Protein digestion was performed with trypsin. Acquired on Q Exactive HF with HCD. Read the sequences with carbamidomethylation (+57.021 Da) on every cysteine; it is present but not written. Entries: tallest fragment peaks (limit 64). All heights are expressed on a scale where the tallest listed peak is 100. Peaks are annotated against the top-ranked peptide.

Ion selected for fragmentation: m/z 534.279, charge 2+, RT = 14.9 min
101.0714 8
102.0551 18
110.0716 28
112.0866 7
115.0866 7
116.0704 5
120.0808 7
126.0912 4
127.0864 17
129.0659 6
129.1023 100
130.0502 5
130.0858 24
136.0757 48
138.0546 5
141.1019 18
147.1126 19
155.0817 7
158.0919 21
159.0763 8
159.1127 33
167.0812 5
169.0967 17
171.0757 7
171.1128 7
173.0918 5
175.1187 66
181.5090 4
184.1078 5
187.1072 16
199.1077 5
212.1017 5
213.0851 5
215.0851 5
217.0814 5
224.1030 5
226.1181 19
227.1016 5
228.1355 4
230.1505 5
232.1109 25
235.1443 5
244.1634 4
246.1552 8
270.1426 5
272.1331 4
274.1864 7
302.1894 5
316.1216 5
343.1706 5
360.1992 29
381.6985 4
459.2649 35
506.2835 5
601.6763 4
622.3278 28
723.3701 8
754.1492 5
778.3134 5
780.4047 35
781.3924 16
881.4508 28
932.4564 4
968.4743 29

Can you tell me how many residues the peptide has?
10 residues long.

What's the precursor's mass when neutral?
With 1.00728 as the proton mass, (m/z − 1.00728) × 2 = 1066.543 Da.

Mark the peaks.
112.09 [immonium R-17]; 136.08 [immonium Y]; 158.09 [y1-17]; 159.08 [int TG]; 159.11 [a2]; 169.10 [b2-18]; 171.11 [int VA]; 175.12 [y1]; 187.11 [b2]; 270.14 [b3-18]; 272.13 [y2-17]; 343.17 [y3-17]; 360.20 [y3]; 381.70 [y7-18(2+)]; 459.26 [y4]; 622.33 [y5]; 723.37 [y6]; 780.40 [y7]; 881.45 [y8]; 968.47 [y9]

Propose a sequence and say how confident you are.
VSTGTYVANR, 99%

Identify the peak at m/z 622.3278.
The ion y5 accounts for m/z 622.3278: the last 5 residues (YVANR), charge 1+.

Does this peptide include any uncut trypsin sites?
No site was missed.

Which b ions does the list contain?
b2.

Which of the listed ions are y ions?
y1, y3, y4, y5, y6, y7, y8 and y9.